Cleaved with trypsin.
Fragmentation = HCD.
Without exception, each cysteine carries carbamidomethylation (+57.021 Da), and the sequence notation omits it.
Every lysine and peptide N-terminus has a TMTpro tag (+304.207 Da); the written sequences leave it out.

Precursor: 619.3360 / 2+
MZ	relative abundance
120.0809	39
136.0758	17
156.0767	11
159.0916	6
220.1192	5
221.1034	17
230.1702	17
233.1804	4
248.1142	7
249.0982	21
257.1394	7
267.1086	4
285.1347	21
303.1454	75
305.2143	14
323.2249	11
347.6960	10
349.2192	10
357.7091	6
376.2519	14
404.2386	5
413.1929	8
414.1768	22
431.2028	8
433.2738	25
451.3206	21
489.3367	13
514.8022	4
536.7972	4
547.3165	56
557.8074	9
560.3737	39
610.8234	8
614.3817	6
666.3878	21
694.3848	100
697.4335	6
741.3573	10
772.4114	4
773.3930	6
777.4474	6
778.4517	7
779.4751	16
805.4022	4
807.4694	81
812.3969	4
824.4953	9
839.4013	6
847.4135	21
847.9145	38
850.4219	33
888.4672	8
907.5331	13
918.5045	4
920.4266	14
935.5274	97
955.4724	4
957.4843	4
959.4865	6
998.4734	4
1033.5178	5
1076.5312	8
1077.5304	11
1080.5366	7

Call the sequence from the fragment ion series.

Precursor m/z = 619.3360, charge = 2+, neutral mass = 1236.657 Da.

In the y series, reading runs from the C-terminus and begins at water plus a proton (19.018):
y2 303.1454: +284.1276 = a gap (could be F + H, in either order)
y3 431.2028: +128.0574 = Q
y? 805.4022: +374.1994 = a stretch that the mass alone does not identify
MH+ minus the last y ion: 432.26 = Q with the terminal +304.21

b ladder (N-terminus first), start = proton (1.007):
b1 433.2738: +432.2665 = Q with the terminal +304.21
b2 547.3165: +114.0427 = N
b3 694.3848: +147.0683 = F
b4 807.4694: +113.0846 = L/I
b5 935.5274: +128.0580 = Q
MH+ less water exceeds the last b ion by 284.13, corresponding to a gap (could be F + H, in either order)

So far the sequence reads QNFLQ<284.1276>, with masses in place of the unread parts. Any L could be I.

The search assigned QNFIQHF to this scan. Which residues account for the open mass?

HF weighs 284.127, for the gap of 284.1276.
Total: 1236.658 Da calculated, 1236.657 Da from the precursor.

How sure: 99%
Annotation:
- b3, 694.3848
- b5, 935.5274
- b4, 807.4694
- y2, 303.1454
- b2, 547.3165
- imm. F, 120.0809
- b1, 433.2738
- y3-NH3, 414.1768
- y2-H2O, 285.1347
- a3, 666.3878
- a4, 779.4751
- whole tag, 305.2143
- a5, 907.5331
- y3-H2O, 413.1929
- y3, 431.2028
- precursor-NH3++, 610.8234
- b5-NH3, 918.5045
- b6++, 536.7972
- y6, 805.4022